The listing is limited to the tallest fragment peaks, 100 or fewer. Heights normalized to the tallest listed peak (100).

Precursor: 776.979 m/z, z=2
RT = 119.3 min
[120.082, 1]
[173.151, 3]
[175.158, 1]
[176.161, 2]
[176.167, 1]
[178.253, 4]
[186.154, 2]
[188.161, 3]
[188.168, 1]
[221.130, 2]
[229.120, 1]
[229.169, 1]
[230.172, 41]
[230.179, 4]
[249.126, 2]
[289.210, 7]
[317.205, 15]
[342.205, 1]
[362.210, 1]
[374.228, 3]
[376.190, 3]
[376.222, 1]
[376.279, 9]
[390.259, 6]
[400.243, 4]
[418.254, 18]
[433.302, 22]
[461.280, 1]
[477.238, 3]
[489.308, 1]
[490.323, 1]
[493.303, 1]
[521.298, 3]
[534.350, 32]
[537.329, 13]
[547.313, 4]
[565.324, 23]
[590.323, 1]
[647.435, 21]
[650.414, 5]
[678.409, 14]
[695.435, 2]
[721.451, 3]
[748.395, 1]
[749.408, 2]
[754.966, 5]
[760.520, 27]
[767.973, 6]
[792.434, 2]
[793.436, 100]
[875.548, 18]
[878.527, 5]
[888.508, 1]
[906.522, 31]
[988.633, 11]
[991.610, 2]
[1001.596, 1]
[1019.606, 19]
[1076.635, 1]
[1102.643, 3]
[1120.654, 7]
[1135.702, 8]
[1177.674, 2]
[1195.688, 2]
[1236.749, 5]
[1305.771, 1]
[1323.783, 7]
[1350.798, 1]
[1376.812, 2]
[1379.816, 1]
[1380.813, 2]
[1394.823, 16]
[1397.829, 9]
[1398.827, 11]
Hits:
- [+229.1629]-STFLDIITGK[+229.1629] | almost certain, 99%
Molecular formula: C66[13C]8H123N13[15N]2O20 | Monoisotopic mass: 1551.9278 Da | Matched intensity: 82% | Cleavages seen: 9 of 9 | Source protein: ABC transporter related (Dhaf_3134, B8G096) | Residues: 43-52 | Species: Desulfitobacterium hafniense | Residues the ladder does not order: none
Assignments: {"Imm-F": 120.082, "internal TF-CO": 221.130, "internal LD": 229.120, "intact tag": 230.172, "internal TF": 249.126, "a1+": 289.210, "b1+": 317.205, "internal LDI": 342.205, "internal TFL": 362.210, "internal FLD": 376.190, "y1+": 376.279, "a2+": 390.259, "b2-H2O+": 400.243, "b2+": 418.254, "y2+": 433.302, "internal TFLD": 477.238, "y3+": 534.350, "a3+": 537.329, "b3-H2O+": 547.313, "b3+": 565.324, "y4+": 647.435, "a4+": 650.414, "b4+": 678.409, "y5+": 760.520, "precursor-H2O++": 767.973, "b5+": 793.436, "y6+": 875.548, "a6+": 878.527, "b6-H2O+": 888.508, "b6+": 906.522, "y7+": 988.633, "a7+": 991.610, "b7-H2O+": 1001.596, "b7+": 1019.606, "b8-H2O+": 1102.643, "b8+": 1120.654, "y8+": 1135.702, "b9+": 1177.674, "y9+": 1236.749}

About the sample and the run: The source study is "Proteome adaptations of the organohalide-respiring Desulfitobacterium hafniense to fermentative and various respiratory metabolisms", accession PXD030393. The sample material stems from Desulfitobacterium hafniense DCB-2. The sample: strain: DCB-2; material: cells; extract: OFF-Gel peptide fraction; fraction: 07. The proteins were cleaved with trypsin. Fragmentation: HCD; instrument: Orbitrap Fusion Lumos.